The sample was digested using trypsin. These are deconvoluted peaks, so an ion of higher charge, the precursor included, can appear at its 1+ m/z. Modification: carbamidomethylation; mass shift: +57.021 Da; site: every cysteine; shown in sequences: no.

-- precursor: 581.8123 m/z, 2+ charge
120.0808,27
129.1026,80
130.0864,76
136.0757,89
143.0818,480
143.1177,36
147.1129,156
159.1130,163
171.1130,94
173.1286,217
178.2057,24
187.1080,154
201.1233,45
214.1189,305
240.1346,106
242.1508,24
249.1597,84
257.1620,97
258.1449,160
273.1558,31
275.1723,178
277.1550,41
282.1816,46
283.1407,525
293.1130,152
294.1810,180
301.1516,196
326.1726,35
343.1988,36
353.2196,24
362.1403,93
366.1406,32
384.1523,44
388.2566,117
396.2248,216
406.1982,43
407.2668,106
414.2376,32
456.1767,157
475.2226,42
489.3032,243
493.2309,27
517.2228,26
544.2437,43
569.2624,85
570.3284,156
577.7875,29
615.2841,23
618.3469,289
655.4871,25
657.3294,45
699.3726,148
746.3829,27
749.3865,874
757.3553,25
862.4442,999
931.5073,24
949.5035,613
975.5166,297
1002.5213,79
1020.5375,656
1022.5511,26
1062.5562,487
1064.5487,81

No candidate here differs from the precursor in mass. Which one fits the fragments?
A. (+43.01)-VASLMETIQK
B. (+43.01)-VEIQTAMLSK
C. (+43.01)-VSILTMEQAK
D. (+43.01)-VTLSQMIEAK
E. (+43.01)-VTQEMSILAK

A.

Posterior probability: 85%
Labelled peaks:
y1-H2O	129.1026
y1-NH3	130.0864
b1	143.0818
y1	147.1129
internal SL-CO	173.1286
internal SL	201.1233
b2	214.1189
internal IQ	242.1508
y2-H2O	257.1620
y2-NH3	258.1449
a3	273.1558
y2	275.1723
b3-H2O	283.1407
b3	301.1516
internal TIQ	343.1988
internal MET	362.1403
y3	388.2566
b4-H2O	396.2248
b4	414.2376
internal LMET	475.2226
y4	489.3032
y5	618.3469
y6	749.3865
b7-H2O	757.3553
y8	949.5035
y9-H2O	1002.5213
y9	1020.5375